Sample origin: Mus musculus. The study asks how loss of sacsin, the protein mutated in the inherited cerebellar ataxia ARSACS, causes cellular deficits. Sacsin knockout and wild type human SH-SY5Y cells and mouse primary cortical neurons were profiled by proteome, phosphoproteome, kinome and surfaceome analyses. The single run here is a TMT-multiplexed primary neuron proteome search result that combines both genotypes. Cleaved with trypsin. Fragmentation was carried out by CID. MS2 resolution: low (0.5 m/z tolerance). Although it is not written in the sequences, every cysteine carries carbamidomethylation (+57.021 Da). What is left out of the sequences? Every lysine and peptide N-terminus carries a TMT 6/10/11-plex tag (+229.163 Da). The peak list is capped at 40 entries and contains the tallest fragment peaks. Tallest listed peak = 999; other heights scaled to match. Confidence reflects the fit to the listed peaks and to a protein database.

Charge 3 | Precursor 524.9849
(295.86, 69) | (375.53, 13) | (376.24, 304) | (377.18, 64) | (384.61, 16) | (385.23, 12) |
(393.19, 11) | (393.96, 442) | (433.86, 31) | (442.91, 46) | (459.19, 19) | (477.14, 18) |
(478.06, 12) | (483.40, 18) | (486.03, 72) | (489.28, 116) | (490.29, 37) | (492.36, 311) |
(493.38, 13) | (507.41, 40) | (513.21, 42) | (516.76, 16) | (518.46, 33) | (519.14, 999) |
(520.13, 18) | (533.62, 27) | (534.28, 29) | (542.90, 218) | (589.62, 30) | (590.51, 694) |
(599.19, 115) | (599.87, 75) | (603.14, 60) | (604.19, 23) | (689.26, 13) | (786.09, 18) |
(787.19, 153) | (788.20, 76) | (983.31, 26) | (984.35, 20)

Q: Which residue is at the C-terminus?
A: Lysine (K).

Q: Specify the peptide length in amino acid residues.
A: Peptide length = 10 residues.

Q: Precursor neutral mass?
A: Subtract 1.00728 from the m/z and multiply the result by 3: 1571.933 Da.

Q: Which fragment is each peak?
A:
376.24,y_1
489.28,y_2
295.86,y_3^2+
486.03,y_7^2+
603.14,b_3
787.19,b_5
442.91,b_6^2+
983.31,b_7
492.36,b_7^2+
542.90,b_8^2+
599.19,b_9^2+
433.86,b_6-H2O^2+
393.96,y_5^2+ or b_5^2+
590.51,y_3 or b_9-H2O^2+
519.14,precursor-H2O^3+
377.18,y_1 iso1
490.29,y_2 iso1
604.19,b_3 iso1
788.20,b_5 iso1
984.35,b_7 iso1

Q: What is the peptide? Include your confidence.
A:
1) EPFPSPVTIK (prob. 99%)

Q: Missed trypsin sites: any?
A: Zero missed sites.

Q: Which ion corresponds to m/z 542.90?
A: The identity of the m/z 542.90 peak is b_8^2+: the first 8 residues (EPFPSPVT), charge 2+.

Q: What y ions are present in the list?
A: y1, y2, y3 and y7.

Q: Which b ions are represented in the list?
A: b3, b5, b6, b7, b8 and b9.